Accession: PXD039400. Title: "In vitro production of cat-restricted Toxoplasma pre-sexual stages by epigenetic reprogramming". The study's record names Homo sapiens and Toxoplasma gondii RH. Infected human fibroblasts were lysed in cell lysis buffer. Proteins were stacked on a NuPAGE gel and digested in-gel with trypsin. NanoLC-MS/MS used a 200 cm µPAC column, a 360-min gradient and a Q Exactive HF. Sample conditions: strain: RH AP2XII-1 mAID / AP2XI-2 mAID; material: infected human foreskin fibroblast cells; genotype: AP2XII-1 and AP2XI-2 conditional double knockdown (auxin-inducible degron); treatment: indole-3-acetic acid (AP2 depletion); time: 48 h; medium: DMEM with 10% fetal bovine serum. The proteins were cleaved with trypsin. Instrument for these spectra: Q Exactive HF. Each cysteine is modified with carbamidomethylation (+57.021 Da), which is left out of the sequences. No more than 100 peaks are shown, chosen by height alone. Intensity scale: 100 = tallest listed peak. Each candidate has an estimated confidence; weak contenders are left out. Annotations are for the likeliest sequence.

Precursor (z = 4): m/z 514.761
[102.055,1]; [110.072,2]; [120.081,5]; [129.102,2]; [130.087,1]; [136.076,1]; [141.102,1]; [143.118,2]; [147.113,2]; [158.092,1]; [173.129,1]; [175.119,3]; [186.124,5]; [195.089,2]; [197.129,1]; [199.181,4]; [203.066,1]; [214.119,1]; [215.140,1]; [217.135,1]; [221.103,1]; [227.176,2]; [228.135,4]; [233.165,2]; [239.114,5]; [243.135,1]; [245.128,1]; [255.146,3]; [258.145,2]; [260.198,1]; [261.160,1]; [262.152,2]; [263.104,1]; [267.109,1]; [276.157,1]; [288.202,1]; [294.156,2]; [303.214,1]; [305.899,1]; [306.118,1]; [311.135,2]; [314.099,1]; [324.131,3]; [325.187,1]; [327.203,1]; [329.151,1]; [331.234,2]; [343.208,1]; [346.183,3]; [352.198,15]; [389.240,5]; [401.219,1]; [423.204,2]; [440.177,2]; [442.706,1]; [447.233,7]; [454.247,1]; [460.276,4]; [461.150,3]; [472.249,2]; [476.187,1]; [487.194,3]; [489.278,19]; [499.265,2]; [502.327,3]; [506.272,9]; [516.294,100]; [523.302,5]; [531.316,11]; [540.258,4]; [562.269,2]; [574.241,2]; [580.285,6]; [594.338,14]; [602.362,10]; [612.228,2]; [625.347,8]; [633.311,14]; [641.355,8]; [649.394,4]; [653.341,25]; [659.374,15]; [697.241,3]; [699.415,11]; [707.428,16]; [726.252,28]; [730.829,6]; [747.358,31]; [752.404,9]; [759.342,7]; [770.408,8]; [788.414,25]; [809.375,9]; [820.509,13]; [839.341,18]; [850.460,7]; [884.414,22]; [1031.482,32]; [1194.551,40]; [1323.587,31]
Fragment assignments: 175.119 [y1], 346.183 [y3], 447.233 [y4], 633.311 [y5], 747.358 [y6], 884.414 [y7], 442.706 [y7(2+)], 1031.482 [y8], 1194.551 [y9], 1323.587 [y10], 730.829 [y11(2+)], 759.342 [y12(2+)], 227.176 [b2], 158.092 [y1-NH3], 199.181 [a2], 294.156 [int(VGH)], 306.118 [int(GHE-H2O)], 324.131 [int(GHE)], 327.203 [int(LNV)], 487.194 [int(GHEY)], 102.055 [immonium E], 110.072 [immonium H], 120.081 [immonium F], 136.076 [immonium Y]
Candidate peptides:
  ILNVVGHEYFHNWTGNR (99%)
Modified residues: none | Theoretical neutral mass: 2055.0075 Da | Matched intensity: 31% | Measured neutral mass: 2055.015 Da
Probably mixed in: THLPGFVEQAEALK, charge 3, m/z 513.94; its peaks: 147.113 [y1], 239.114 [b2], 260.198 [y2], 331.234 [y3], 352.198 [b3], 460.276 [y4], 506.272 [b5], 531.316 [y5], 653.341 [b6], 659.374 [y6], 788.414 [y7]